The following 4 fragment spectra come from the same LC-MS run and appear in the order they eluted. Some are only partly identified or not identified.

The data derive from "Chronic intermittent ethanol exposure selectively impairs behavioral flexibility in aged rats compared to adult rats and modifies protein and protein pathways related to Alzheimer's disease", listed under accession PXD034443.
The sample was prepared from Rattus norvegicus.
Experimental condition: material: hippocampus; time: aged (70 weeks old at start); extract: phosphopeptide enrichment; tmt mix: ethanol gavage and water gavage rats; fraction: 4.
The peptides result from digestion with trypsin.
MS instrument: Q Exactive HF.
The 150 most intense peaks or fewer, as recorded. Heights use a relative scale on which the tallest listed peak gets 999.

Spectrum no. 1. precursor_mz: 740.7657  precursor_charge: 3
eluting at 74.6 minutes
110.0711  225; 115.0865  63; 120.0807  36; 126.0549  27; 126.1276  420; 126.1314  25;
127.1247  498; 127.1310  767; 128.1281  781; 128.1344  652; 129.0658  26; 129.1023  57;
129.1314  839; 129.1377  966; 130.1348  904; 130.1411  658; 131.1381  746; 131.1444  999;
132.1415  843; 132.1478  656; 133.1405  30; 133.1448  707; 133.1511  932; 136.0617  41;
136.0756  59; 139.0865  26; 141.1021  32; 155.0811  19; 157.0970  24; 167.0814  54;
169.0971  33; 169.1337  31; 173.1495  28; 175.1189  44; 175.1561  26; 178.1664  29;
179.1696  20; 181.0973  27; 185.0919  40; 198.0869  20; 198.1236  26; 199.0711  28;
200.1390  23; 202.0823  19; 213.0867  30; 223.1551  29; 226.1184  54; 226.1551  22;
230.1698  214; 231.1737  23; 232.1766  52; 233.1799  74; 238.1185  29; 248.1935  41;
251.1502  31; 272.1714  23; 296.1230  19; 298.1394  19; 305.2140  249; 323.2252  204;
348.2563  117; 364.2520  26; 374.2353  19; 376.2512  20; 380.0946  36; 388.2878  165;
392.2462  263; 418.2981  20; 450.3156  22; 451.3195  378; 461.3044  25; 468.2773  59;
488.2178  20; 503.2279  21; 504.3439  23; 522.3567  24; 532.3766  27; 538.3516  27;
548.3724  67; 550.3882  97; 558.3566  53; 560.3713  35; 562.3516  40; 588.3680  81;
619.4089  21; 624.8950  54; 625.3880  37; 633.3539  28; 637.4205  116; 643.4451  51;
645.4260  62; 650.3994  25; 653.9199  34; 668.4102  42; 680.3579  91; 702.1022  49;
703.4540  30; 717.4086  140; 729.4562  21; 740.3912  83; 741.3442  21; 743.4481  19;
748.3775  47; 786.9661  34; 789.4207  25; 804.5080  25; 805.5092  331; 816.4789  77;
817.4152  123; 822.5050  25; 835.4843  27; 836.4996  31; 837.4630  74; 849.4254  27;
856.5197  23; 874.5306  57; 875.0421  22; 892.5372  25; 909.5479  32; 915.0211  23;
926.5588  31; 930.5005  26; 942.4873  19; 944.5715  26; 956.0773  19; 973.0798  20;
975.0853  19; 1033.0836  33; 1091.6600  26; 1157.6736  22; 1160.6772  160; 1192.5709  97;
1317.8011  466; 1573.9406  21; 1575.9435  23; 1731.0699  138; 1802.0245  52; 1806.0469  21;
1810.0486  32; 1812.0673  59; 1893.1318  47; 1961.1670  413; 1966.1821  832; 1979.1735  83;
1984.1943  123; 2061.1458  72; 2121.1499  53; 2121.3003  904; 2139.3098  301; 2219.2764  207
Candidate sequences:
* [TMTpro]-SPVEVK[TMTpro]S[Phospho]PASVK[TMTpro] (confidence 99%)
Bond coverage: 9 of 11
Protein match: Neurofilament heavy polypeptide (Nefh, P16884)
Position in protein: 678-689
Protein's organism: Rattus norvegicus
Peak identities:
  126.1276 reporter
  126.1314 reporter
  127.1247 reporter
  127.1310 reporter
  128.1281 reporter
  128.1344 reporter
  129.1314 reporter
  129.1377 reporter
  130.1348 reporter
  130.1411 reporter
  131.1381 reporter
  131.1444 reporter
  132.1415 reporter
  132.1478 reporter
  133.1405 reporter
  133.1448 reporter
  133.1511 reporter
  305.2140 intact tag
  364.2520 a1+
  392.2462 b1+
  451.3195 y1+
  461.3044 a2+
  532.3766 y2-H2O+
  550.3882 y2+
  560.3713 a3+
  588.3680 b3+
  619.4089 y3-H2O+
  624.8950 b6++
  637.4205 y3+
  653.9199 y7-H3PO4++
  703.4540 y8-H3PO4++
  717.4086 b4+
  743.4481 b9-H3PO4++
  786.9661 b10-H3PO4++
  805.5092 y5+
  816.4789 b5+
  836.4996 b11-H3PO4++
  874.5306 y6-H3PO4+
  915.0211 y11++
  1317.8011 b7-H3PO4+
  1731.0699 y11-H3PO4+

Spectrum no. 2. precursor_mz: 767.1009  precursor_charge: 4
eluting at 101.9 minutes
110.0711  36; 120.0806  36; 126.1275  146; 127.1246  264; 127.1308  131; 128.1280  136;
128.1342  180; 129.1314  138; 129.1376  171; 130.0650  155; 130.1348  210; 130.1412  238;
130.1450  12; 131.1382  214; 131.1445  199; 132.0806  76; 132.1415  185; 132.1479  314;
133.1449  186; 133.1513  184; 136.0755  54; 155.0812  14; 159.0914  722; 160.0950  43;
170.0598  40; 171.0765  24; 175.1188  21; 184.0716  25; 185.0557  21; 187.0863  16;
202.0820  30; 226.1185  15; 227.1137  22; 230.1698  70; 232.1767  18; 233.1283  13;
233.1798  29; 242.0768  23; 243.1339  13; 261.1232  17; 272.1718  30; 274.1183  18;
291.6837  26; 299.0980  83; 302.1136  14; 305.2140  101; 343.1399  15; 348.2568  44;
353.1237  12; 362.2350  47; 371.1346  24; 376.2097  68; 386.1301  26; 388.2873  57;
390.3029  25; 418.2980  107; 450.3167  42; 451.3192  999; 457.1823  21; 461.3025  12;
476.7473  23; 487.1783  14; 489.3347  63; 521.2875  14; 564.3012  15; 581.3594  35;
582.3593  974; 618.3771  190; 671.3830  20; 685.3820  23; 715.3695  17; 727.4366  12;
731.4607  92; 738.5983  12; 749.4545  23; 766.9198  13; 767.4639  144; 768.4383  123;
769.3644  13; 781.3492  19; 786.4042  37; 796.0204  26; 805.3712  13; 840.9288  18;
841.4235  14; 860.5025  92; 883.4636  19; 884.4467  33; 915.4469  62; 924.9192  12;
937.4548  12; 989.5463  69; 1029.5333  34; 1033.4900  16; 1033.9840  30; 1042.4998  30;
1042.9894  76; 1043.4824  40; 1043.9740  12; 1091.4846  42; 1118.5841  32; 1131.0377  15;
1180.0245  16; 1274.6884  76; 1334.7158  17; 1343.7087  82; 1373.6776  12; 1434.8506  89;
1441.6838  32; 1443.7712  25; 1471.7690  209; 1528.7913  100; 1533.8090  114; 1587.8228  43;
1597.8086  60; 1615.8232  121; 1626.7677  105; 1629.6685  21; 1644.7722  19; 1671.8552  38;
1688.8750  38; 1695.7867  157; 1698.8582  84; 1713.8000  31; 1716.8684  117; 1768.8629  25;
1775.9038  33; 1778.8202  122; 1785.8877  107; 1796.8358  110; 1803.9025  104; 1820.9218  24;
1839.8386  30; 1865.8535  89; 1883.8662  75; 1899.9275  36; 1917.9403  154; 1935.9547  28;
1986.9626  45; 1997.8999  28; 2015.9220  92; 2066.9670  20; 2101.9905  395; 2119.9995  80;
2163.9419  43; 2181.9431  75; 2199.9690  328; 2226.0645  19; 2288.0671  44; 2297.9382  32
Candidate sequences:
* [TMTpro]-IAELEEERS[Phospho]QGSTSNS[Phospho]DWMK[TMTpro] (confidence 60%)
* [TMTpro]-IAELEEERS[Phospho]QGSTS[Phospho]NSDWMK[TMTpro] (confidence 20%)
* [TMTpro]-IAELEEERS[Phospho]QGS[Phospho]TSNSDWMK[TMTpro] (confidence 10%)
* [TMTpro]-IAELEEERS[Phospho]QGST[Phospho]SNSDWMK[TMTpro] (confidence 10%)
Protein match: Microtubule-associated protein 1B (Map1b, P15205)
Position in protein: 328-347
Protein's organism: Rattus norvegicus
Peak identities, assuming the first:
  126.1275 reporter
  127.1246 reporter
  127.1308 reporter
  128.1280 reporter
  128.1342 reporter
  129.1314 reporter
  129.1376 reporter
  130.1348 reporter
  130.1412 reporter
  130.1450 reporter
  131.1382 reporter
  131.1445 reporter
  132.1415 reporter
  132.1479 reporter
  133.1449 reporter
  133.1513 reporter
  159.0914 Imm-W
  160.0950 Imm-W M+1
  184.0716 SN-H2O internal
  202.0820 SN internal
  243.1339 EL internal
  274.1183 DW-CO internal
  291.6837 y2++
  302.1136 DW internal
  305.2140 intact tag
  376.2097 y3-NH3++
  390.3029 a1+
  418.2980 b1+
  451.3192 y1+
  476.7473 y5-H3PO4++
  489.3347 b2+
  582.3593 y2+
  618.3771 b3+
  731.4607 b4+
  805.3712 b11-NH3++
  860.5025 b5+
  883.4636 y4+
  989.5463 b6+
  1118.5841 b7+
  1274.6884 b8+
  1343.7087 b9-H3PO4+
  1441.6838 b9+
  1471.7690 b10-H3PO4+
  1528.7913 b11-H3PO4+
  1615.8232 b12-H3PO4+
  1626.7677 b11+
  1695.7867 b12-H2O+
  1713.8000 b12+
  1716.8684 b13-H3PO4+
  1796.8358 b13-H2O+
  1803.9025 b14-H3PO4+
  1883.8662 b14-H2O+
  1917.9403 b15-H3PO4+
  1997.8999 b15-H2O+
  2015.9220 b15+
  2199.9690 b17-H3PO4+
  2297.9382 b17+

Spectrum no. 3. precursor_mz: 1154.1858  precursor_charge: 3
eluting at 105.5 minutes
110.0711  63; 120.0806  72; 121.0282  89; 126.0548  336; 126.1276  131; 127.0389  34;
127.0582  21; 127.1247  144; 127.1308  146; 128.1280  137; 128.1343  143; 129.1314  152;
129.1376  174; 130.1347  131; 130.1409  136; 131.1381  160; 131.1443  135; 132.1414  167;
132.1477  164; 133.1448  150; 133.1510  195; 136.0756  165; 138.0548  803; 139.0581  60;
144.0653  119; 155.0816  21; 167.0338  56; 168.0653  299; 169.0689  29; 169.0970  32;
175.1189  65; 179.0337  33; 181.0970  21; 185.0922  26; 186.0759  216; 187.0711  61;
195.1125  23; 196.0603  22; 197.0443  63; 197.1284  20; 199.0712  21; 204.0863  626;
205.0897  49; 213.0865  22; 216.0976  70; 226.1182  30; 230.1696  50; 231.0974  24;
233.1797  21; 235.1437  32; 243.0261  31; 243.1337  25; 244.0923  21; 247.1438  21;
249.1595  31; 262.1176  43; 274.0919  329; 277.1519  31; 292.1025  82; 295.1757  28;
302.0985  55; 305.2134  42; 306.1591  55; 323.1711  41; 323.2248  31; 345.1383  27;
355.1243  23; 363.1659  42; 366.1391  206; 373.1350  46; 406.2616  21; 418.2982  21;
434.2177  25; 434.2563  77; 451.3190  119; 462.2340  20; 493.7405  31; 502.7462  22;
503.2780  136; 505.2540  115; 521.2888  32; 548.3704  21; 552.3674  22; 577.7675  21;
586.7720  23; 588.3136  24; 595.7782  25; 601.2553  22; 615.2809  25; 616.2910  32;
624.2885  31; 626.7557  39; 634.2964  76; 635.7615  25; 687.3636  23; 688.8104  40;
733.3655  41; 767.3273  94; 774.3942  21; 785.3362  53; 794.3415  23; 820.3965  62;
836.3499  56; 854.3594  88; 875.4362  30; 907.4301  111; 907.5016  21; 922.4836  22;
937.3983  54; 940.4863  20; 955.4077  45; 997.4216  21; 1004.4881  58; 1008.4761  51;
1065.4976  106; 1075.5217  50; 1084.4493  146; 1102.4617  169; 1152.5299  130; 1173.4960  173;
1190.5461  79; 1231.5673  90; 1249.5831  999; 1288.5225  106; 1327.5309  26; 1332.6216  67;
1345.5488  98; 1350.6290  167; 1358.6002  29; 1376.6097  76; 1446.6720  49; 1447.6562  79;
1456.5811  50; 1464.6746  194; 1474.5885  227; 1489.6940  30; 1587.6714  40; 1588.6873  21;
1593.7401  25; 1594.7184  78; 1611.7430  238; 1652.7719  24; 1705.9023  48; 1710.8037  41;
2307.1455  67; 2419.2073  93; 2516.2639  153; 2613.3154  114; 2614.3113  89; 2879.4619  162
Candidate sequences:
* [TMTpro]-ES[Phospho]PSSTEADGELYVFNTPSGTSSVEAQMR (confidence 80%)
* [TMTpro]-ESPS[Phospho]STEADGELYVFNTPSGTSSVEAQMR (confidence 15%)
Protein match: GRB2-associated binding protein 1 (Gab1, A0ABK0M2Z7)
Position in protein: 300-328
Protein's organism: Rattus norvegicus
Peak identities, assuming the first:
  120.0806 Imm-F
  126.1276 reporter
  127.1247 reporter
  127.1308 reporter
  128.1280 reporter
  128.1343 reporter
  129.1314 reporter
  129.1376 reporter
  130.1347 reporter
  130.1409 reporter
  131.1381 reporter
  131.1443 reporter
  132.1414 reporter
  132.1477 reporter
  133.1448 reporter
  133.1510 reporter
  136.0756 Imm-Y
  175.1189 y1+
  185.0922 PS internal
  187.0711 AD internal
  213.0865 TE-H2O internal
  216.0976 NT internal
  231.0974 TE internal
  243.1337 EL internal
  244.0923 ADG internal
  247.1438 VF internal
  249.1595 LY-CO internal
  262.1176 FN internal
  277.1519 LY internal
  302.0985 DGE internal
  305.2134 intact tag
  306.1591 y2+
  363.1659 FNT internal
  373.1350 EADG internal
  406.2616 a1+
  434.2177 y3+
  434.2563 b1+
  462.2340 VFNT internal
  503.2780 b2-H3PO4+
  505.2540 y4+
  601.2553 b2+
  616.2910 y5-H2O+
  634.2964 y5+
  687.3636 b4-H3PO4+
  733.3655 y6+
  767.3273 b4-H2O+
  774.3942 b5-H3PO4+
  785.3362 b4+
  820.3965 y7+
  854.3594 b5-H2O+
  875.4362 b6-H3PO4+
  907.4301 y8+
  955.4077 b6-H2O+
  1004.4881 b7-H3PO4+
  1008.4761 y9+
  1065.4976 y10+
  1075.5217 b8-H3PO4+
  1084.4493 b7-H2O+
  1102.4617 b7+
  1152.5299 y11+
  1173.4960 b8+
  1190.5461 b9-H3PO4+
  1231.5673 y12-H2O+
  1249.5831 y12+
  1288.5225 b9+
  1327.5309 b10-H2O+
  1332.6216 y13-H2O+
  1345.5488 b10+
  1350.6290 y13+
  1376.6097 b11-H3PO4+
  1446.6720 y14-H2O+
  1447.6562 y14-NH3+
  1456.5811 b11-H2O+
  1464.6746 y14+
  1474.5885 b11+
  1489.6940 b12-H3PO4+
  1587.6714 b12+
  1588.6873 b12+ M+1
  1593.7401 y15-H2O+
  1594.7184 y15-NH3+
  1611.7430 y15+
  1652.7719 b13-H3PO4+
  1710.8037 y16+

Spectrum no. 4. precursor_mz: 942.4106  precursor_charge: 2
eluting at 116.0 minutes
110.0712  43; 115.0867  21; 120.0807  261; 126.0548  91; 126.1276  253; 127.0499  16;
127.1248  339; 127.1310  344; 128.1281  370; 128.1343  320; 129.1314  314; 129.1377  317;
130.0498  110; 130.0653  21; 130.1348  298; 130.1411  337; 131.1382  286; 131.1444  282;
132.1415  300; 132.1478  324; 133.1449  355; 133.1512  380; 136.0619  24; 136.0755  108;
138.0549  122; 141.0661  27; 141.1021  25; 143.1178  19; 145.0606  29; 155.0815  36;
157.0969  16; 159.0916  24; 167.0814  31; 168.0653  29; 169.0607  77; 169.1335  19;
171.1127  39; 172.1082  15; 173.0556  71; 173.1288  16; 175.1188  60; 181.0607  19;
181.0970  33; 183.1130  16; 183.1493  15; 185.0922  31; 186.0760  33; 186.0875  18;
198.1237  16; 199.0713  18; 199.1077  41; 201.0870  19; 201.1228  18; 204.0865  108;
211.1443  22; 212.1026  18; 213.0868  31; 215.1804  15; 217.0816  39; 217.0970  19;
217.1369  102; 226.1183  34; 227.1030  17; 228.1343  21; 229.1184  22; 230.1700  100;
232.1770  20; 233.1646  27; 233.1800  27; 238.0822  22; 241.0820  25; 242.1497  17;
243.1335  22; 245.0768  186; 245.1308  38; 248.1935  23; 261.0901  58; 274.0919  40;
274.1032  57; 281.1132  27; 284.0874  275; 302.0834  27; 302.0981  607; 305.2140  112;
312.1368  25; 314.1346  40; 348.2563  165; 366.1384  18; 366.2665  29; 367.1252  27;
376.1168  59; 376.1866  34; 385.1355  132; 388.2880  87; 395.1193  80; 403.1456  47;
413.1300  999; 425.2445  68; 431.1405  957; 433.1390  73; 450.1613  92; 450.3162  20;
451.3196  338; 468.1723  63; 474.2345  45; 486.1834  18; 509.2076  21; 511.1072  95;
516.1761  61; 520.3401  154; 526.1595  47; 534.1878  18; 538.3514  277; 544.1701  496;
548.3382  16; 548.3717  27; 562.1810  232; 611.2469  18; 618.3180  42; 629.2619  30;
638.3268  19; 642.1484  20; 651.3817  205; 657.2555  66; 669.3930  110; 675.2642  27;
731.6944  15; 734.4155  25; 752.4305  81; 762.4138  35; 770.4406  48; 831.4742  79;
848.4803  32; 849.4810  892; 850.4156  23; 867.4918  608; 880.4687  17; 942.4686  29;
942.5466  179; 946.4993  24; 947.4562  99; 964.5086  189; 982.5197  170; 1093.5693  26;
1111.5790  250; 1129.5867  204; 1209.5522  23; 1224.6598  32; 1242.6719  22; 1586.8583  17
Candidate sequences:
* [Acetyl]-SGDEMIFDPTMS[Phospho]K[TMTpro] (confidence 60%)
* [Acetyl]-SGDEMIFDPT[Phospho]MSK[TMTpro] (confidence 35%)
Protein match: Eukaryotic translation initiation factor 2 subunit 2 (Eif2s2, A6KI11)
Position in protein: 2-14
Protein's organism: Rattus norvegicus
Peak identities, assuming the first:
  120.0807 Imm-F
  126.1276 reporter
  127.1248 reporter
  127.1310 reporter
  128.1281 reporter
  128.1343 reporter
  129.1314 reporter
  129.1377 reporter
  130.1348 reporter
  130.1411 reporter
  131.1382 reporter
  131.1444 reporter
  132.1415 reporter
  132.1478 reporter
  133.1449 reporter
  133.1512 reporter
  145.0606 GD-CO internal
  169.0607 b2-H2O+
  171.1127 PT-CO internal
  173.0556 GD internal
  181.0970 PT-H2O internal
  185.0922 DP-CO internal
  199.1077 PT internal
  213.0868 DP internal
  217.0816 DE-CO internal
  217.1369 MI-CO internal
  245.0768 DE internal
  245.1308 MI internal
  261.0901 EM internal
  274.1032 a3+
  284.0874 b3-H2O+
  302.0981 b3+
  305.2140 intact tag
  314.1346 DPT internal
  376.1168 DEM internal
  376.1866 IFD internal
  403.1456 a4+
  413.1300 b4-H2O+
  431.1405 b4+
  433.1390 GDEM internal
  451.3196 y1+
  520.3401 y2-H3PO4+
  534.1878 a5+
  544.1701 b5-H2O+
  562.1810 b5+
  618.3180 y2+
  651.3817 y3-H3PO4+
  657.2555 b6-H2O+
  675.2642 b6+
  752.4305 y4-H3PO4+
  849.4810 y5-H3PO4+
  947.4562 y5+
  964.5086 y6-H3PO4+
  1111.5790 y7-H3PO4+
  1209.5522 y7+
  1224.6598 y8-H3PO4+